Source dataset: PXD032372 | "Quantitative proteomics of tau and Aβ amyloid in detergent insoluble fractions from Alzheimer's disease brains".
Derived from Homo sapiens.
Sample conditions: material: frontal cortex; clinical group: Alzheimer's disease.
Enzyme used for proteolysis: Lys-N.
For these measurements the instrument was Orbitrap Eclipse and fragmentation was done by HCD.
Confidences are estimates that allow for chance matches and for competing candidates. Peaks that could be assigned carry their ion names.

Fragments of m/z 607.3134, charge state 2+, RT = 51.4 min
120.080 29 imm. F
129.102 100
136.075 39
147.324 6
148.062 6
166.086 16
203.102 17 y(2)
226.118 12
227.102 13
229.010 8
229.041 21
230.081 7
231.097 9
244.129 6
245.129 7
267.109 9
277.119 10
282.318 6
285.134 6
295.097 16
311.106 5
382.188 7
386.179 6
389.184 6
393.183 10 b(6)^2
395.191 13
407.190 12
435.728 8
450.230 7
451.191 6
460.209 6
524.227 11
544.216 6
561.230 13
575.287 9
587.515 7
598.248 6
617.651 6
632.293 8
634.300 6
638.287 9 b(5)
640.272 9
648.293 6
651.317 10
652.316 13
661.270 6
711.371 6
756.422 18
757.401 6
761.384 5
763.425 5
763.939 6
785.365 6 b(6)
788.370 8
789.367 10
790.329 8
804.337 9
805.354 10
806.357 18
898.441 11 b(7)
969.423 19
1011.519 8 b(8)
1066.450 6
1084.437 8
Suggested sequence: KEQDHFLISP, probability 0.90
Mods: none
Formula: C55H84N14O17
Monoisotopic mass: 1212.6139 Da
Explained intensity: 12%
Bonds covered: 4 of 9
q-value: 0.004
Protein match: Beta-adducin (ADD2, P35612)
Position in protein: 163-172
Protein's organism: Homo sapiens
Neutral mass: 1212.612 Da